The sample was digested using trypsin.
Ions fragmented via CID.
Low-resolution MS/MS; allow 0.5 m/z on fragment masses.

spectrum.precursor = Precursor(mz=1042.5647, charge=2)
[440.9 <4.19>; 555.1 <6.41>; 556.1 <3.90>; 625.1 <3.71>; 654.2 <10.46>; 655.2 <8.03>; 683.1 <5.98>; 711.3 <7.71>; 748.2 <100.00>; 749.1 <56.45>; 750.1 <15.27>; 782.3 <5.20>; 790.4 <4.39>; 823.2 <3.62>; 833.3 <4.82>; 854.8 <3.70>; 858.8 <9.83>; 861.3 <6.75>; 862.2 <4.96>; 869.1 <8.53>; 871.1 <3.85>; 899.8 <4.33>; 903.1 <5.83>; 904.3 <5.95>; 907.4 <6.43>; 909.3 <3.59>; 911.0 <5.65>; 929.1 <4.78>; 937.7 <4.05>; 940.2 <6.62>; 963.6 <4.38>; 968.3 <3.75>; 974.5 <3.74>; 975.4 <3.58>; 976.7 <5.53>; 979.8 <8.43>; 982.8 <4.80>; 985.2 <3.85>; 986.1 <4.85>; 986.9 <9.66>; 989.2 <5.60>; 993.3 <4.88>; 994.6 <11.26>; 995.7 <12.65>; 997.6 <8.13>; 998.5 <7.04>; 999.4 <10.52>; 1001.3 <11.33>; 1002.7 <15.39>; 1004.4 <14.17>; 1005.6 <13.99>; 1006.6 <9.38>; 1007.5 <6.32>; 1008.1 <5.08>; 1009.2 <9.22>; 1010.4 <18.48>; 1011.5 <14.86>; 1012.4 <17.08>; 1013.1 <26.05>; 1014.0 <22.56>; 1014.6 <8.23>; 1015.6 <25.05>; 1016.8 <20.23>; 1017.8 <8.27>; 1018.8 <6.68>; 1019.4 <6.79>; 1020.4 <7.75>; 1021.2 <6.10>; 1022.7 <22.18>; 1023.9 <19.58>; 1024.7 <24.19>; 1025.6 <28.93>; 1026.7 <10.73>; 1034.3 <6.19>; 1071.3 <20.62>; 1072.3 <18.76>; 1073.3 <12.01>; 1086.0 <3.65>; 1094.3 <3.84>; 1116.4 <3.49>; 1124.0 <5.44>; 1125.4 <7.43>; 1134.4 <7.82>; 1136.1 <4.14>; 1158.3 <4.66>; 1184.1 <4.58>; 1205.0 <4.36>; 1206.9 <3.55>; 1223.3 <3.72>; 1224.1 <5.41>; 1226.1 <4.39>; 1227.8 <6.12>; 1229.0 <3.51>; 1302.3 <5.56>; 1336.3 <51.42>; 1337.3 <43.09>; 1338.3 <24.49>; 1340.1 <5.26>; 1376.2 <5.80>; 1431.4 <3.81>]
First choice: unknown
Observed mass: 2083.115 Da